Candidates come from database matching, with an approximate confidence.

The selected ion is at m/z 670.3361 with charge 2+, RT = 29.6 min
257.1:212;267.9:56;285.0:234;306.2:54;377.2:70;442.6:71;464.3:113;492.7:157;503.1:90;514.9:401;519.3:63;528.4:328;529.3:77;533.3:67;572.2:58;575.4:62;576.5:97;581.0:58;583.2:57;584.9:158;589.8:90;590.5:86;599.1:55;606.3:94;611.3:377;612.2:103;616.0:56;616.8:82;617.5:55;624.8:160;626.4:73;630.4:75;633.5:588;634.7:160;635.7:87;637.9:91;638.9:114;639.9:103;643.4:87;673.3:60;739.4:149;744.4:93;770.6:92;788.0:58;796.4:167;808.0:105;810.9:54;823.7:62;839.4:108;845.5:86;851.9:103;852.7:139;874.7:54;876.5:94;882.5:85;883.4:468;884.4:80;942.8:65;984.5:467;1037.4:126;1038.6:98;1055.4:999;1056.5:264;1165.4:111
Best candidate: [+57.0215]-NIATSGKFSSDR
Estimated probability: 0.80
Observed mass: 1338.658 Da
Peak identities:
377.2	y3
464.3	y4
611.3	y5
739.4	y6
796.4	y7
883.4	y8
984.5	y9
492.7	y9²⁺
1055.4	y10
528.4	y10²⁺
584.9	y11²⁺
285.0	b2
876.5	b8
519.3	y10-H2O²⁺
257.1	a2
612.2	y5 M+1
884.4	y8 M+1
1056.5	y10 M+1

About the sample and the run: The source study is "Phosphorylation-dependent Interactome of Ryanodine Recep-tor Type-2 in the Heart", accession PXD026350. The material is from Mus musculus. The sample: material: heart ventricle lysate. Enzyme: trypsin. Tandem mass spectra were obtained on LTQ Orbitrap Discovery by means of CID fragmentation. Fragment masses are of low resolution, good to about 0.5 m/z.